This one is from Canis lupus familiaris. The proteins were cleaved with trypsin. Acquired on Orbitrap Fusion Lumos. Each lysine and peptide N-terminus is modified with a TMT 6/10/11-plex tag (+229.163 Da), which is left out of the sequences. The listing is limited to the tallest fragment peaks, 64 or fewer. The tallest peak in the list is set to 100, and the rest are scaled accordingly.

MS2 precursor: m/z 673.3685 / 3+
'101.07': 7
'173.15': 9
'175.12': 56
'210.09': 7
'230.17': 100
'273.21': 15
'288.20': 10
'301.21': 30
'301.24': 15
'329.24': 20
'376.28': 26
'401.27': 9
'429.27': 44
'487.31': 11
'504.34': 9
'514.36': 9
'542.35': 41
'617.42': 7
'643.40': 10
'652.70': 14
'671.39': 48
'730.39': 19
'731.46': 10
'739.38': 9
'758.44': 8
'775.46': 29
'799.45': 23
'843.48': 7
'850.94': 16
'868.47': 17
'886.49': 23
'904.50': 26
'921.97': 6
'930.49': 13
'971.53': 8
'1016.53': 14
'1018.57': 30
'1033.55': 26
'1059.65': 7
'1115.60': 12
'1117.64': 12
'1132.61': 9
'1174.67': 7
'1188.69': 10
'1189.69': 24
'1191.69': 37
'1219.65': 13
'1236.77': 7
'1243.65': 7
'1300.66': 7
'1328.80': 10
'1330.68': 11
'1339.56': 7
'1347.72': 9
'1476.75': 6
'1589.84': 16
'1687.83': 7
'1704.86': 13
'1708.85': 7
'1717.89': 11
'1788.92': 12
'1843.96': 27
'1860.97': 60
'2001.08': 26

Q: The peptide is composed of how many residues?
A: 13 residues long.

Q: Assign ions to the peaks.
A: {"Imm-Q": 101.07, "y1": 175.12, "tag ion": 230.17, "a1": 273.21, "b1": 301.21, "a2": 401.27, "b2": 429.27, "KE internal": 487.31, "a3": 514.36, "b3": 542.35, "a4": 643.40, "b4": 671.39, "EENK internal": 730.39, "y4-NH3": 758.44, "y4": 775.46, "b5": 799.45, "y12-NH3++": 850.94, "b6-H2O": 868.47, "b6": 886.49, "y5": 904.50, "y6-NH3": 1016.53, "y6": 1033.55, "y7-NH3": 1115.60, "y7": 1132.61, "y8": 1219.65, "b9": 1243.65, "y9-NH3": 1330.68, "y9": 1347.72, "y10": 1476.75, "y11": 1589.84, "y12": 1717.89, "b12": 1843.96}

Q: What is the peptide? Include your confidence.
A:
  AQLEQSVEENKER, 99%

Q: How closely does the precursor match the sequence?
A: Since the calculated m/z is 673.3688, the error works out to -0.4 ppm.